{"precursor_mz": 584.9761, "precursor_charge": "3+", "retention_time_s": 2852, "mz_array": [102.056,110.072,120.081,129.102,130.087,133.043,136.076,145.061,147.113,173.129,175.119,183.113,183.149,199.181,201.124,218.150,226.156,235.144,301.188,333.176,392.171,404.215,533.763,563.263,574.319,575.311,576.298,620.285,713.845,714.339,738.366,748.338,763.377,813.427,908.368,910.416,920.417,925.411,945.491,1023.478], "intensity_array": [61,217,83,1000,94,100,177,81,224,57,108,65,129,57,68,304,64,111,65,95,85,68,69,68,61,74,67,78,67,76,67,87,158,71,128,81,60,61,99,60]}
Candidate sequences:
1) KVVASDAHEELAVADAK (99%)
Modified residues: none | Theoretical neutral mass: 1751.9054 Da | Share of listed intensity explained: 54% | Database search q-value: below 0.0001 | Protein: Nucleolar protein 58 (DPMN_188013, A0A9D4DPC5) | Location: 78-94
Explained peaks:
102.056	imm. E
110.072	imm. H
129.102	y1-18
130.087	y1-17
147.113	y1
201.124	y2-17
218.150	y2
333.176	y3
404.215	y4
533.763	b10(2+)
574.319	y6
713.845	y14(2+)
763.377	y15(2+)
945.491	y9

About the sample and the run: Sample source (organism): Dreissena rostriformis bugensis. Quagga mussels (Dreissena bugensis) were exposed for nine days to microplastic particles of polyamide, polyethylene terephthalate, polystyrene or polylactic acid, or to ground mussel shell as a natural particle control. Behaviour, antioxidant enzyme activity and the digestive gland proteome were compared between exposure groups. Sample conditions: material: digestive gland. Proteins were proteolysed with trypsin. Analysis was carried out on Q Exactive HF-X.